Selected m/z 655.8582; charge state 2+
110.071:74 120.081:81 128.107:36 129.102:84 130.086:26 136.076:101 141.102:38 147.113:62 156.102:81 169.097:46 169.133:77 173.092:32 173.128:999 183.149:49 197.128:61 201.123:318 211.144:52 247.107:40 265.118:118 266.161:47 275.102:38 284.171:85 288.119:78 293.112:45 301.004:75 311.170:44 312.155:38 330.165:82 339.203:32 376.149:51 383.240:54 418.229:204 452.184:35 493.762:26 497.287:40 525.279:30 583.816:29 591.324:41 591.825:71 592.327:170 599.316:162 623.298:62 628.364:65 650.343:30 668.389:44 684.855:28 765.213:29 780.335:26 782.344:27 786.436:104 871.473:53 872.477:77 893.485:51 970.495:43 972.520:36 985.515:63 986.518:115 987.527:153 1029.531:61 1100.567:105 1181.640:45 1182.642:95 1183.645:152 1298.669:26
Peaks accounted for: 147.113 y1; 418.229 y4; 628.364 y6; 786.436 y8; 972.520 y9; 1029.531 y10; 1100.567 y11; 599.316 y12^2+; 211.144 b2; 339.203 b4; 525.279 b5; 893.485 b9; 129.102 y1-18; 130.086 y1-17; 183.149 a2; 497.287 a5
Call: LPAGWGTPIPSSK (99%)
Matched intensity: 22% | Backbone bonds with an ion: 8 of 12 | Neutral mass: 1309.702 Da | Peptide ends: one end was not made by the enzyme

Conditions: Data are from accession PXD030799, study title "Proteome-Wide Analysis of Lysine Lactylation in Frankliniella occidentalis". Taxonomy: Frankliniella sp. BIOUG14947-G11. Recorded for this sample: material: whole insect; extract: anti-lactyllysine immunoaffinity enrichment. The proteins were cleaved with trypsin. Spectra were acquired by HCD fragmentation; the instrument was Q Exactive HF.